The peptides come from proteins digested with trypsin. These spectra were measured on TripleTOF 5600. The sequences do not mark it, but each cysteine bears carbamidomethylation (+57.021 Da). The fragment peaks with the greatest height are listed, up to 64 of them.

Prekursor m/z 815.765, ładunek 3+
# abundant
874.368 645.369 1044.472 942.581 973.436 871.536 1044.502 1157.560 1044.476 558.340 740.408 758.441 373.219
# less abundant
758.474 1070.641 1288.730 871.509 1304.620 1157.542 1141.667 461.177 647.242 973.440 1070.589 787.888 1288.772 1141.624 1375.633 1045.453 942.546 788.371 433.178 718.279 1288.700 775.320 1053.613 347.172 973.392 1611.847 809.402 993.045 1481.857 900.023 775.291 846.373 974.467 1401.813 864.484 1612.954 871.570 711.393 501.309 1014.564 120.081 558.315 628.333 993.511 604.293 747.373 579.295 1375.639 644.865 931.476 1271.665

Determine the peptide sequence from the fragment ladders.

Neutral mass 2444.273 Da (precursor m/z 815.765, 3+).

y ions in order from the C-terminus, measured from water plus a proton (19.018):
y ion 373.219: +354.201 = a gap, left open
y ion 501.309: +128.090 = K
y ion 558.340: +57.031 = G
y ion 645.369: +87.029 = S
y ion 758.441: +113.072 = L/I
y ion 871.536: +113.095 = L/I
y ion 942.581: +71.045 = A
y ion 1070.641: +128.060 = Q
y ion 1141.667: +71.026 = A
y ion 1288.730: +147.063 = F
y ion 1401.813: +113.083 = L/I
What remains between the final y ion and the whole peptide (MH+)? 1043.47 = a gap, left open

b ladder, read from the N-terminal end, beginning with a proton (1.007):
b ion 461.177: +460.170 = a gap, left open
b ion 647.242: +186.065 = a gap consistent with W, or A + D, or E + G
b ion 718.279: +71.037 = A
b ion 775.291: +57.012 = G
b ion 874.368: +99.077 = V
b ion 973.436: +99.068 = V
b ion 1044.476: +71.040 = A
b ion 1157.560: +113.084 = L/I
b ion 1304.620: +147.060 = F
b ion 1375.639: +71.019 = A

Partial sequence: <460.170><186.065>AGVVALFAQALLSGK<354.201>. Each L may be isoleucine.

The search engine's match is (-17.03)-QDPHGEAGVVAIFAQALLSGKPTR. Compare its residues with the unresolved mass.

- (-17.03)-QDPH: calculated 460.171, observed 460.170
- GE: calculated 186.064, observed 186.065
- PTR: calculated 354.202, observed 354.201
Calculated mass 2444.281 Da; observed 2444.273 Da.

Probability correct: 99%
What each peak is: 373.22: y(3), 501.31: y(4), 558.34: y(5), 645.37: y(6), 758.44: y(7), 871.54: y(8), 942.58: y(9), 1070.64: y(10), 1141.67: y(11), 1288.73: y(12), 644.87: y(12)^2+, 1401.81: y(13), 900.02: y(18)^2+, 993.05: y(20)^2+, 740.41: y(22)^3+, 461.18: b(4), 647.24: b(6), 718.28: b(7), 775.29: b(8), 874.37: b(9), 973.44: b(10), 1044.48: b(11), 1157.56: b(12), 579.30: b(12)^2+, 1304.62: b(13), 1375.64: b(14), 787.89: b(16)^2+, 628.33: y(6)-NH3, 1053.61: y(10)-NH3, 433.18: a(4), 846.37: a(9), 347.17: FAQ internal, 120.08: immonium F